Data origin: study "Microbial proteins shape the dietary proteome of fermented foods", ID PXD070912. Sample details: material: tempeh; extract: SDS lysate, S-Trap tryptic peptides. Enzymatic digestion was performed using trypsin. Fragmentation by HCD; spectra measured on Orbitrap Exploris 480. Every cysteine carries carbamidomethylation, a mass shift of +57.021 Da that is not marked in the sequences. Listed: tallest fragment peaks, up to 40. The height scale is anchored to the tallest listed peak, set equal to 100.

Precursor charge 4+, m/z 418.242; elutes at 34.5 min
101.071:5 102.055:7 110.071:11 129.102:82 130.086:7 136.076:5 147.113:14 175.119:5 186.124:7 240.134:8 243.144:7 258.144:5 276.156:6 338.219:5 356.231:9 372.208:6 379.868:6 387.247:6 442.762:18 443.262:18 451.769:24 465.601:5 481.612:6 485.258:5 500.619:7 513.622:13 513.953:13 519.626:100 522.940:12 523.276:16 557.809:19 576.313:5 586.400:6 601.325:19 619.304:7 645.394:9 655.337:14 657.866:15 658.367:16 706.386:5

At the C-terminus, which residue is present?
Lysine, i.e. K.

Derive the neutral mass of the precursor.
1668.939 Da [(m/z − 1.00728) × 4].

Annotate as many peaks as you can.
147.113 → y1 +K
276.156 → y2 +E
645.394 → y5 +QKI
387.247 → y6++ +K
451.769 → y7++ +E
557.809 → y9++ +PD
372.208 → y9+++
601.325 → y10++ +S
657.866 → y11++ +L
481.612 → y12+++ +K
500.619 → y13+++ +G
519.626 → y14+++ +G
356.231 → b4
465.601 → b13+++
129.102 → y1-H2O
130.086 → y1-NH3
258.144 → y2-H2O
442.762 → y7-H2O++
338.219 → b4-H2O
186.124 → int. GK
243.144 → int. GGK
101.071 → imm Q
102.055 → imm E
443.262 → y7-H2O++ M+1
658.367 → y11++ M+1

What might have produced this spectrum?
#1 IGGKLSPDEKQKIEK, probability 0.99